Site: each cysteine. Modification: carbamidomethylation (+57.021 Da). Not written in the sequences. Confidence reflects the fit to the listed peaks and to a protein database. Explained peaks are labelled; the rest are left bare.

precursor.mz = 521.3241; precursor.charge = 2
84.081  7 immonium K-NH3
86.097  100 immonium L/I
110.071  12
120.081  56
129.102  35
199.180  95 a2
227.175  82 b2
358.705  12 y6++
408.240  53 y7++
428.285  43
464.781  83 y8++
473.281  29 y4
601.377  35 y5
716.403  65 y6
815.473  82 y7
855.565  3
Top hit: ILVDKLNAR
ID confidence: 99%
PTMs: none; Formula: C46H84N14O13; Calculated monoisotopic mass: 1040.6342 Da; Share of listed intensity explained: 81%; Backbone bonds with an ion: 5 of 8; From protein: Thioredoxin reductase (trxB, Q88PR2); Residues: 186-194; Species: Pseudomonas putida; Neutral mass: 1040.634 Da

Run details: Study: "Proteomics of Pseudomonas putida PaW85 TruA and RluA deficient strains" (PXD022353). The sample was taken from Pseudomonas putida KT2440. Sample details: strain: PaW85 (KT2440 isogenic); material: whole cells; genotype: truA deletion; medium: M9 glucose + casamino acids; time: mid-log phase. Digested with trypsin. Analysis was carried out on LTQ Orbitrap XL.